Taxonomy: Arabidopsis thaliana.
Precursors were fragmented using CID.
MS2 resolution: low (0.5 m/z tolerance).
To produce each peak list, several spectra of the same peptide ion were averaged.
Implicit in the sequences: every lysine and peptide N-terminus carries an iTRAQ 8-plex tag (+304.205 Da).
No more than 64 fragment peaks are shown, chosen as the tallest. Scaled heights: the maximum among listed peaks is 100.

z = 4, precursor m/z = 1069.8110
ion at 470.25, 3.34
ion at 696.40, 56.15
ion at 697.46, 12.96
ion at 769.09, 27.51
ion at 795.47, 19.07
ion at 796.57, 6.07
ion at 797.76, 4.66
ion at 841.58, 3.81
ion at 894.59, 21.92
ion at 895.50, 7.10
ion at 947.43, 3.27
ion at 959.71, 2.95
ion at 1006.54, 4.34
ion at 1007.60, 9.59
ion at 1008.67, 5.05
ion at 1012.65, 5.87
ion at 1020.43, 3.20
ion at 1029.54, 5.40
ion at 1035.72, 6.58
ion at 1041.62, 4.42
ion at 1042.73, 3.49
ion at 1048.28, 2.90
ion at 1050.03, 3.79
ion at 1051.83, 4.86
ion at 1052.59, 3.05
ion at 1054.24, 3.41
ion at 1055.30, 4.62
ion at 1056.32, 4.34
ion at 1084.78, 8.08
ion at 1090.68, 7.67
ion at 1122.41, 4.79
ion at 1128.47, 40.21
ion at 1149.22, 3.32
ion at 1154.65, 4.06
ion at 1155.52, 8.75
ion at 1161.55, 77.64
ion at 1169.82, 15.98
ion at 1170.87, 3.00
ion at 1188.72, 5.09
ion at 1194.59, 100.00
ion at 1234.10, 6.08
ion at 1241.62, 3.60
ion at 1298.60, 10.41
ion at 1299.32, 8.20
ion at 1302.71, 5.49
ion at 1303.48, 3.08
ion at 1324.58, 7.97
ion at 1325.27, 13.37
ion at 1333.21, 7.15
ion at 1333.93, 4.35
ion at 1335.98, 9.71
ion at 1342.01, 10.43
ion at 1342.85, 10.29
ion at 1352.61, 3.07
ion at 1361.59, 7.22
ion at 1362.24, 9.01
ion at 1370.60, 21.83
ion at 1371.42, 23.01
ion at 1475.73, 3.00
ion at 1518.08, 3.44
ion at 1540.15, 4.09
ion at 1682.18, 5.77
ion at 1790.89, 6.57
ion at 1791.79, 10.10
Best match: LAELVEEEEETEEAKEESGPPTSFIVVPEVVPR (firm, 99%)
Matched intensity: 36%
Organism: Arabidopsis thaliana
Order not shown by the fragments: L1-E6, T11-K15, S18-G19, P20-T22, P28-E29, V30-R33
Identified fragments:
696.40 y6
769.09 y14^2+
894.59 y8
1370.60 b19^2+
795.47 y7
1169.82 b15^2+
697.46 y6 isotope
1342.01 b18^2+ or y22-H2O^2+
1298.60 b17^2+
1007.60 y9
1333.21 b18-H2O^2+
895.50 y8 isotope
1790.89 b27^2+
1234.10 b16^2+
796.57 y7 isotope
1008.67 y9 isotope
1154.65 y10
1241.62 y11
470.25 y4
1475.73 b10
959.71 b6